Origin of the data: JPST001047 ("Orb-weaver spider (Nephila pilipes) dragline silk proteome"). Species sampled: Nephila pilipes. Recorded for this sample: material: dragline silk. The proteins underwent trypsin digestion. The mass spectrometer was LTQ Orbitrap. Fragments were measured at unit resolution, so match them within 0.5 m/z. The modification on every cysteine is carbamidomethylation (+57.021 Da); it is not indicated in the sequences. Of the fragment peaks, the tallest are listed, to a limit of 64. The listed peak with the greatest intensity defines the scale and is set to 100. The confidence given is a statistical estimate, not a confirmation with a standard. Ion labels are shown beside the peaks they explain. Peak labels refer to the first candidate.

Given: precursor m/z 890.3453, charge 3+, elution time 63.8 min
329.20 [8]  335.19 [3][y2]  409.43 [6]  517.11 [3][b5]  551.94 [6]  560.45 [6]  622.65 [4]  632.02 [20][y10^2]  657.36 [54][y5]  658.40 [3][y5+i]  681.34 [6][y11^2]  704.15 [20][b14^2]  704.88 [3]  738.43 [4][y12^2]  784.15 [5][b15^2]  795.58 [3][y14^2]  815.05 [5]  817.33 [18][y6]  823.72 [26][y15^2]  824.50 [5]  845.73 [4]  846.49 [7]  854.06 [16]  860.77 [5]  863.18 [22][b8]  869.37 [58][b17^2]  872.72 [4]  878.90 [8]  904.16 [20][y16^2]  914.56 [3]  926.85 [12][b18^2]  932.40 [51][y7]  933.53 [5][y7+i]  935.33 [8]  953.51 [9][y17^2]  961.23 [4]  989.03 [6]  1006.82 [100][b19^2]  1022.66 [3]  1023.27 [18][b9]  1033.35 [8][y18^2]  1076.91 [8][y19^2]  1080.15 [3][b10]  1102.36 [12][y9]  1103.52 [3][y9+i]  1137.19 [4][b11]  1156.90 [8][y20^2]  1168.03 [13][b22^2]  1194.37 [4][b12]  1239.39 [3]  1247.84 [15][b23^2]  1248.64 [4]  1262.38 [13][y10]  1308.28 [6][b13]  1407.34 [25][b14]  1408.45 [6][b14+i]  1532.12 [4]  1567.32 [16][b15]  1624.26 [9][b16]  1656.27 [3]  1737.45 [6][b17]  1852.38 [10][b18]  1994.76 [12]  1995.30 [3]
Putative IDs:
#1 NGGQCSCVCGGGNVCGIDCPPQCR - 0.99
Modifications: only the fixed ones
Formula: C99H161N37O38S6
Calculated mass: 2668.0128 Da
Mass error: +0.5 ppm
Matched intensity: 82%
Backbone bonds with an ion: 18 of 23
Organism: Nephila pilipes
Residues whose order the peaks leave open: N1-Q4, P20-Q22